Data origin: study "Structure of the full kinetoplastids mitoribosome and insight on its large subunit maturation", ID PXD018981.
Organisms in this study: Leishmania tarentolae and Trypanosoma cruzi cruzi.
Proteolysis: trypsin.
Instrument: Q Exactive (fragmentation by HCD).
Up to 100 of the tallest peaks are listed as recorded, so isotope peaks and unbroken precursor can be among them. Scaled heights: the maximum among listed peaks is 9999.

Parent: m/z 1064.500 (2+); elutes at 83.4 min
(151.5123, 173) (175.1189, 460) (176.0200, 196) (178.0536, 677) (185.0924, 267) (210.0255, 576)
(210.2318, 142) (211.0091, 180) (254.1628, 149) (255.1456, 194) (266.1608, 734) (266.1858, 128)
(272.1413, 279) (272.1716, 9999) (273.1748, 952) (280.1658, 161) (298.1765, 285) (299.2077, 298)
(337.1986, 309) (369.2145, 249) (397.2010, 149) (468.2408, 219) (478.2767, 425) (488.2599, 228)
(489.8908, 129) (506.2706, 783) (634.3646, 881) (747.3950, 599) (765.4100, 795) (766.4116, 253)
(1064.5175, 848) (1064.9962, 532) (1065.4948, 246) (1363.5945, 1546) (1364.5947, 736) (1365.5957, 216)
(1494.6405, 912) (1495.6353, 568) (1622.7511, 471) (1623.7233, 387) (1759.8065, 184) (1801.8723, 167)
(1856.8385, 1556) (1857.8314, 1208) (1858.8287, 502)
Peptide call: SPLAHKMPEEYGNTWDPR
Confidence in the match: 90%
Close rivals: none found
Modifications: none | Theoretical neutral mass: 2126.9844 Da | Intensity explained: 84% | Bond coverage: 8 of 17 | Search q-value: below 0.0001 | Protein match: Uncharacterized protein (LtaPh_3224700, A0A640KQ02) | Residues: 42-59 | Organism: Leishmania tarentolae | Precursor neutral mass: 2126.985 Da
Fragment annotation:
ion	m/z
y1 +R	175.1189
y2 +P	272.1716
y11	1363.5945
y12 +M	1494.6405
y13 +K	1622.7511
y14 +H	1759.8065
b2 +SP	185.0924
b3 +L	298.1765
b4 +A	369.2145
b5 +H	506.2706
b6 +K	634.3646
b7 +M	765.4100
b16	1856.8385
y2-H2O	254.1628
y2-NH3	255.1456
b3-H2O	280.1658
b5-H2O	488.2599
b7-H2O	747.3950
a5	478.2767
internal-HK	266.1608
internal-AHK	337.1986
internal-HKM	397.2010
internal-AHKM	468.2408
y2 isotope	273.1748
b7 isotope	766.4116
y11 isotope	1364.5947
y11 2nd isotope	1365.5957
y12 isotope	1495.6353
b16 isotope	1857.8314
b16 2nd isotope	1858.8287